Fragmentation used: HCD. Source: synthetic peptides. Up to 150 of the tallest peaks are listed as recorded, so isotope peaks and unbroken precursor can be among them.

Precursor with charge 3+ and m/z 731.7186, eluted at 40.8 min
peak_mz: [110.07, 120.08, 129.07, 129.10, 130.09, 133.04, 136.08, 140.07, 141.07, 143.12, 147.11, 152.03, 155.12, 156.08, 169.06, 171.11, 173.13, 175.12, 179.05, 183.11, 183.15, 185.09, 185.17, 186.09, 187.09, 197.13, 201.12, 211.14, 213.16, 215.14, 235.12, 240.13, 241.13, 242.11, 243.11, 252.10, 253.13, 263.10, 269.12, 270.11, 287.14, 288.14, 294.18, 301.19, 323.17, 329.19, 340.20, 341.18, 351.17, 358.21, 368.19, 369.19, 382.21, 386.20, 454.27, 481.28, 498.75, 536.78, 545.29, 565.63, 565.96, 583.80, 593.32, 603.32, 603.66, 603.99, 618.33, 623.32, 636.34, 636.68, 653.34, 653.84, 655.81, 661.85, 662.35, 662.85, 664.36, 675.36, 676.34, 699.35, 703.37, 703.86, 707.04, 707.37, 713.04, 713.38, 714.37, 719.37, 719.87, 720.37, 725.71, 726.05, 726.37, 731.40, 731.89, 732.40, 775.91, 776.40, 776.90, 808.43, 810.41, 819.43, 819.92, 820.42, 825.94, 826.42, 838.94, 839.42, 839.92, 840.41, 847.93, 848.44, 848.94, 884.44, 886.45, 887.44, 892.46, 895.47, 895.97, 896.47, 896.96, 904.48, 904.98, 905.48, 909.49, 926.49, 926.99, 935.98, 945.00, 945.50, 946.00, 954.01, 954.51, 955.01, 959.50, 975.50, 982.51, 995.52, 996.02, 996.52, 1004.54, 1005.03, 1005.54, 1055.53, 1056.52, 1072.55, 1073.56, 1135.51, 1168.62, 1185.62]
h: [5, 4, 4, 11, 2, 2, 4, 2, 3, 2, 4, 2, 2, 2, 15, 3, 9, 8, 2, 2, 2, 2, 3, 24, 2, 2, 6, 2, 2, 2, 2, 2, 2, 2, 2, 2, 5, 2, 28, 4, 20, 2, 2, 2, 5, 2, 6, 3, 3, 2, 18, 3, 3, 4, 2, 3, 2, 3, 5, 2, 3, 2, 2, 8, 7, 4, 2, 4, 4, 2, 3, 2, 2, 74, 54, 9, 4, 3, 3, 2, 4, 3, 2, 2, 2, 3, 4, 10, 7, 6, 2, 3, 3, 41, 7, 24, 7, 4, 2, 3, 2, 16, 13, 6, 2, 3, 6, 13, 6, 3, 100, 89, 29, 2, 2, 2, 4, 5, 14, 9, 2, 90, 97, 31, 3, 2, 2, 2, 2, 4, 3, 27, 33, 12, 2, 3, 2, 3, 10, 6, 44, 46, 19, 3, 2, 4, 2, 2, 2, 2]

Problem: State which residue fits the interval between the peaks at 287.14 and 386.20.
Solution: The residue mass of valine (V) is 99.07, which matches the gap of 99.06.

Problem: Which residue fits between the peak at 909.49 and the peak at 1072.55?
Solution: Gap: 163.06 | Match: tyrosine (Y) | Residue mass: 163.06

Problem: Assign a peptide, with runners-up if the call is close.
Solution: GQTVLGSIDHLYTGSGYRIR
Confidence: 99%

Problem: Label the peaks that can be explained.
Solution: y(15)++ = 847.93; y(16)++ isotope = 904.98; y(16)++ = 904.48; y(15)++ isotope = 848.44; y(11)++ = 661.85; y(11)++ isotope = 662.35; y(18)++ isotope = 1005.03; y(18)++ = 1004.54; y(17)++ isotope = 954.51; y(16)++ 2nd isotope = 905.48; y(15)++ 2nd isotope = 848.94; b(3)-H2O+ = 269.12; y(17)++ = 954.01; b(2)+ = 186.09; b(3)+ = 287.14; y(18)++ 2nd isotope = 1005.54; b(4)-H2O+ = 368.19; y(14)++ = 819.43; b(2)-NH3+ = 169.06; y(16)-NH3++ = 895.97; y(14)++ isotope = 819.92; y(15)-NH3++ = 839.42; y(17)++ 2nd isotope = 955.01; y(12)++ = 719.37; y(18)-NH3++ = 996.02; y(16)-NH3++ isotope = 896.47; y(11)++ 2nd isotope = 662.85; int. TV-CO = 173.13; y(1)+ = 175.12; y(12)++ isotope = 719.87; y(13)++ = 775.91; int. TV = 201.12; y(15)-H2O++ = 838.94; y(15)-NH3++ isotope = 839.92; y(14)++ 2nd isotope = 820.42; y(18)-NH3++ isotope = 996.52; y(12)++ 2nd isotope = 720.37; y(16)-H2O++ = 895.47; imm. H = 110.07; b(4)+ = 386.20; y(13)++ isotope = 776.40; imm. Y = 136.08; y(9)+ = 1072.55; y(17)-NH3++ = 945.50; b(3)-NH3+ = 270.11; y(8)-NH3+ = 892.46; y(17)+++ = 636.34; y(17)-NH3++ isotope = 946.00; y(9)-NH3+ = 1055.53; y(8)+ = 909.49; precursor-NH3+++ = 726.05; y(11)-NH3++ = 653.34; y(18)-H2O++ = 995.52; int. VL-CO = 185.17; b(5)-H2O+ = 481.28; b(4)-H2O+ isotope = 369.19; y(9)++ = 536.78; int. LG = 171.11; a(4)+ = 358.21; y(17)-H2O++ = 945.00; y(9)+ isotope = 1073.56; y(10)++ = 593.32; y(13)++ 2nd isotope = 776.90; b(3)+ isotope = 288.14; int. LG-CO = 143.12; y(10)+ = 1185.62; int. TV-H2O = 183.11; y(11)-NH3++ isotope = 653.84; int. VL = 213.16; y(17)+++ isotope = 636.68; y(14)-H2O++ = 810.41; y(10)-NH3+ = 1168.62; b(2)+ isotope = 187.09; precursor-H2O+++ = 725.71